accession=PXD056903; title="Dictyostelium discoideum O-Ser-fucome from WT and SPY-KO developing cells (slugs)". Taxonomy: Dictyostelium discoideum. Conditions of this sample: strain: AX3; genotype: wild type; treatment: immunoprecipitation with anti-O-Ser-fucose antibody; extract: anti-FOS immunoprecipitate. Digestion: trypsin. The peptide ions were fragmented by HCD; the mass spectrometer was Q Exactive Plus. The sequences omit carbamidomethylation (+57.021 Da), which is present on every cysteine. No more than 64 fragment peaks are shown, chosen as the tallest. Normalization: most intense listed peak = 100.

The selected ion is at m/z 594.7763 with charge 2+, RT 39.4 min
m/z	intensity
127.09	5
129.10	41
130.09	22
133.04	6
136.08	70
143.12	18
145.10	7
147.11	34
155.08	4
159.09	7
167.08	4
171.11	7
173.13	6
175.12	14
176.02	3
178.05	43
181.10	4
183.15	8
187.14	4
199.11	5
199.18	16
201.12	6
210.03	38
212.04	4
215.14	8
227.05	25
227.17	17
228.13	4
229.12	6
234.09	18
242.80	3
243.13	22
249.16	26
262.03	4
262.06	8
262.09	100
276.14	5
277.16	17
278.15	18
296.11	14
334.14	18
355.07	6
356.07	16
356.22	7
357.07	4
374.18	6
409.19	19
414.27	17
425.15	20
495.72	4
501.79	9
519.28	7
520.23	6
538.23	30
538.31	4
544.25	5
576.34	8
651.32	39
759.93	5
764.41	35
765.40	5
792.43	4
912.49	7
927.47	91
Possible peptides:
  TCYIIEMMK [almost certain, 99%]
Modified residues: only the fixed ones | Matched intensity: 65% | Bond coverage: 8 of 8 | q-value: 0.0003 | Protein: Fucosyltransferase (fut10, Q54L56) | Residues: 192-200 | Measured neutral mass: 1187.538 Da | Residues whose order the peaks leave open: none
Peak annotations: y_1-H2O at 129.10, y_1-NH3 at 130.09, imm C(cam) at 133.04, imm Y at 136.08, y_1 at 147.11, internal-II-CO at 199.18, internal-IE-CO at 215.14, internal-II at 227.17, a_2 at 234.09, internal-IE at 243.13, internal-YI-CO at 249.16, b_2 at 262.09, internal-YI at 277.16, y_2 at 278.15, internal-IIE at 356.22, internal-IEM at 374.18, y_3 at 409.19, b_3 at 425.15, internal-YIIE at 519.28, b_4-H2O at 520.23, b_4 at 538.23, y_8^2+ at 544.25, b_5 at 651.32, y_6 at 764.41, y_7 at 927.47